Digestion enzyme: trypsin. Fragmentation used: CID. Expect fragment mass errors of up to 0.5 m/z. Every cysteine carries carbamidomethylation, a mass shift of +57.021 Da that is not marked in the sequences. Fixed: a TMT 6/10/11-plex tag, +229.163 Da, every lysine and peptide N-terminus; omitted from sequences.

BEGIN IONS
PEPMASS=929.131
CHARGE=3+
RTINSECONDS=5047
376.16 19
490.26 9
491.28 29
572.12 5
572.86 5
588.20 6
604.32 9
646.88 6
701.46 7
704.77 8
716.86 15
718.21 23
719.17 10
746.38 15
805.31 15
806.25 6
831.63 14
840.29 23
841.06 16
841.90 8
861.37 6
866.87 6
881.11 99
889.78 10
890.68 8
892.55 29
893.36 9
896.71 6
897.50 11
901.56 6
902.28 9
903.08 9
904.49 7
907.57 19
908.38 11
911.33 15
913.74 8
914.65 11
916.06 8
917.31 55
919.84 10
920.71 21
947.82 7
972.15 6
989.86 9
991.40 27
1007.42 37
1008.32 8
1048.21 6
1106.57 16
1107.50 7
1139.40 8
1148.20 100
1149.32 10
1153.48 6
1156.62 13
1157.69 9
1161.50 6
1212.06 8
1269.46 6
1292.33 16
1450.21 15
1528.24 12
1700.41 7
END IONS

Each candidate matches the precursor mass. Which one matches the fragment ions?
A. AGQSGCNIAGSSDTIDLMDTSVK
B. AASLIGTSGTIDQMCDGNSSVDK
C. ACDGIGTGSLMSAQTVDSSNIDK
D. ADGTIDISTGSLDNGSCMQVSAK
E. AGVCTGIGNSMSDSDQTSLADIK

C
Matches among the b and y ions: 4 for A, 5 for B, 14 for C, 6 for D and 4 for E.

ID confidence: confident
Ions assigned:
376.16: y1
491.28: y2
604.32: y3
646.88: b11 2+
716.86: b13-H2O 2+
718.21: y4
719.17: y4 iso1
746.38: b5
805.31: y5
806.25: y5 iso1
840.29: b15 2+
881.11: b16-H2O 2+
889.78: b16 2+
892.55: y6
893.36: y6 iso1
1007.42: y7
1008.32: y7 iso1
1048.21: b9
1106.57: y8
1107.50: y8 iso1
1148.20: b21 2+
1161.50: b10
1292.33: b11